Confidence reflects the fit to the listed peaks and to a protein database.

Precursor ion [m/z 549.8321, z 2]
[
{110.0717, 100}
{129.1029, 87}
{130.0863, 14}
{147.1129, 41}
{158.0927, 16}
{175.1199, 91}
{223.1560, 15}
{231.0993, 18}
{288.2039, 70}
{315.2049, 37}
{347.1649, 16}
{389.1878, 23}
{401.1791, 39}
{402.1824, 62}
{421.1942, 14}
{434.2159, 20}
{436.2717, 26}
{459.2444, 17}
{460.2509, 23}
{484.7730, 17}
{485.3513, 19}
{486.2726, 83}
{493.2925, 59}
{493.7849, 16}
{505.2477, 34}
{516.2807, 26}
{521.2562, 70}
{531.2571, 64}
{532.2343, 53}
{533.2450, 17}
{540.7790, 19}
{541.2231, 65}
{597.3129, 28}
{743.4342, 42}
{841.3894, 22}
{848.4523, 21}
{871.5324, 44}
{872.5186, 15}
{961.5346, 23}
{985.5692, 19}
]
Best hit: INKEEPLKK
Match probability: 99%
Other contenders: none
Modifications: none | Elemental formula: C49H87N13O15 | Mass error: +4.7 ppm | Intensity explained: 25% | Bonds covered: 5 of 8 | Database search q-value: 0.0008 | Taxon: Methanococcus maripaludis | Precursor neutral mass: 1097.650 Da | Residues the ladder does not order: P6-K8
Ion assignments: y1 +K (147.1129), y4 +PLK (485.3513), y6 +EE (743.4342), y7 +K (871.5324), y7²⁺ (436.2717), y8 +N (985.5692), y8²⁺ (493.2925), y1-H2O (129.1029), y1-NH3 (130.0863), y8-NH3²⁺ (484.7730)

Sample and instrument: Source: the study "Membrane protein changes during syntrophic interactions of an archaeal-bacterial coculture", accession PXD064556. Organisms in this study: Nitratidesulfovibrio vulgaris str. Hildenborough and Methanococcus maripaludis S2. Experimental condition: material: whole cells; medium: CCMA medium, anaerobic, 37 °C; time: stationary phase. Enzyme used for proteolysis: trypsin. Recorded with HCD fragmentation (instrument: Orbitrap Exploris 480).